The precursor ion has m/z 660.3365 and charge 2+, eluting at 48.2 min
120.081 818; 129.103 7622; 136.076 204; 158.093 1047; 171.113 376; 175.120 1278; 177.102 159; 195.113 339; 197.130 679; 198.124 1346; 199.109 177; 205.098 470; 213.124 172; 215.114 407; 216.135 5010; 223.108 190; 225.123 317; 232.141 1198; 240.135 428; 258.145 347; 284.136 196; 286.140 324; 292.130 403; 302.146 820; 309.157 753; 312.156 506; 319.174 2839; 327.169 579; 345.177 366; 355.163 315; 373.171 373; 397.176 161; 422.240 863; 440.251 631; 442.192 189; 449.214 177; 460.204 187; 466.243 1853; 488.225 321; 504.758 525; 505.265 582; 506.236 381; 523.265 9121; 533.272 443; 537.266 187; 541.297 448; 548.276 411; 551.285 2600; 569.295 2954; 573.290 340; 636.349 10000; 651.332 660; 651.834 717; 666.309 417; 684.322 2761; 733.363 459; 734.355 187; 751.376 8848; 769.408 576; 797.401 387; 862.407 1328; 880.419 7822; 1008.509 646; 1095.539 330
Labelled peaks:
  636.35 y(6)
  523.27 y(5)
  751.38 y(7)
  880.42 y(8)
  216.14 internal SK
  569.30 b(5)
  319.17 y(3)
  684.32 b(6)
  551.29 b(5)-18
  466.24 y(4)
  198.12 internal SK-18
  862.41 y(8)-18
  175.12 y(1)
  232.14 y(2)
  158.09 y(1)-17
  422.24 b(4)-18
  302.15 y(3)-17
  120.08 imm(F)
  651.83 precursor-18^2 isotope
  197.13 a(2)
  651.33 precursor-18^2
  1008.51 y(9)
  440.25 b(4)
  505.27 y(9)^2 isotope
  327.17 internal SKE-18
  769.41 a(7)
  504.76 y(9)^2
  312.16 b(3)
  205.10 internal GF
  733.36 y(7)-18
  541.30 a(5)
  240.14 internal KE-18
  666.31 b(6)-18
  548.28 y(10)^2
  215.11 y(2)-17
  292.13 internal GFS
  797.40 b(7)
  506.24 y(5)-17
  171.11 internal LG
  373.17 internal KED
  345.18 internal SKE
  258.15 internal KE
  1095.54 y(10)
  286.14 internal DLG
  225.12 b(2)
  355.16 internal KED-18
  734.36 y(7)-17
  460.20 internal SKED
  449.21 y(4)-17
  177.10 internal GF-28
Assignment: (-17.03)-QLSKEDLGFSGR - 99%
Modifications: cyclisation to pyroglutamate on the N-terminus
Chemical formula: C57H90N16O20
Calculated monoisotopic mass: 1318.6517 Da
Precursor mass error: +5.1 ppm
Share of listed intensity explained: 87%
Protein: Prosaposin receptor GPR37 (GPR37, O15354)

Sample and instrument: Origin (species): Homo sapiens. Protease used: trypsin. Note that fragmentation was by HCD.